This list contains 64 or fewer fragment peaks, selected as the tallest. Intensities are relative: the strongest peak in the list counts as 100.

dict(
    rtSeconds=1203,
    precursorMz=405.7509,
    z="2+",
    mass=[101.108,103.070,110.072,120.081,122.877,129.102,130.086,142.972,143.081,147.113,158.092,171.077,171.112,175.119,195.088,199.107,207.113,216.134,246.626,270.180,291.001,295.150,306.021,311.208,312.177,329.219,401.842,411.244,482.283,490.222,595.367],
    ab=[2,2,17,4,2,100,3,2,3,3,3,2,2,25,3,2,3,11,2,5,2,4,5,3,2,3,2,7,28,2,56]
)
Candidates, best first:
  SKLAVHR 99%
Modifications: none; Explained intensity: 54%; Bonds covered: 5 of 6; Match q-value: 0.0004; Source protein: Unconventional myosin-VI (MYO6, Q9UM54); Residues: 563-569; Order not fixed by the main ion series: S1-K2
Matched peaks: [(101.108, "immonium K"), (110.072, "immonium H"), (158.092, "y1-NH3"), (171.112, "internal AV"), (175.119, "y1"), (199.107, "b2-NH3"), (216.134, "b2"), (295.150, "y2-NH3"), (311.208, "b3-H2O"), (312.177, "y2"), (329.219, "b3"), (411.244, "y3"), (482.283, "y4"), (595.367, "y5")]

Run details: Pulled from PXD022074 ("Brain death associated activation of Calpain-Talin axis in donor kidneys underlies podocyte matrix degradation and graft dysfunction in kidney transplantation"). The sample originates from Homo sapiens. Conditions of this sample: run type: fraction series; material: kidney cortex biopsy, pooled; fraction: gel slice 06. Protein digestion was performed with trypsin. Data acquired on Q Exactive HF.